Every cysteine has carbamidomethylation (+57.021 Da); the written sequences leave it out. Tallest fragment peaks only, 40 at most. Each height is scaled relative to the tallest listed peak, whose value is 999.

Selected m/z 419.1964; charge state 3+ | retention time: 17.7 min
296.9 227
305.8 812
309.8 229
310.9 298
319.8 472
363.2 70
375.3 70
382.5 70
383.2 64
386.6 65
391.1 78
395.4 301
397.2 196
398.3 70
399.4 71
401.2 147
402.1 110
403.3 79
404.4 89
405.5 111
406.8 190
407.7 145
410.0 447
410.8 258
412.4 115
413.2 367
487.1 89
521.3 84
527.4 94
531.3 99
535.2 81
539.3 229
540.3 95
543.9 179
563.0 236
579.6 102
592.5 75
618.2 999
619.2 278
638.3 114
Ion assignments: y5(2+) 309.8, b6(2+) 319.8, b7(2+) 363.2, y7(2+) 410.0, precursor-H2O(3+) 413.2, y4 531.3, y9(2+) 535.2, b5 539.3, b5 isotope 540.3, y5 618.2, y5 isotope 619.2, b6 638.3
Putative peptide: VSHNTVSLM[Oxidation]DH - confident
Calculated monoisotopic mass: 1254.5663 Da | Error: +0.9 ppm | Share of listed intensity explained: 44% | Precursor neutral mass: 1254.567 Da | Termini: one end was not made by the enzyme | Order not fixed by the main ion series: V1-S2, H3-N4, L8-H11

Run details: Sample details: run type: standard; material: synthetic tryptic peptide pool. MS/MS on Orbitrap Fusion ETD, fragmentation by CID. Fragment tolerance: 0.5 m/z. No biological sample was used; the peptides were synthesised.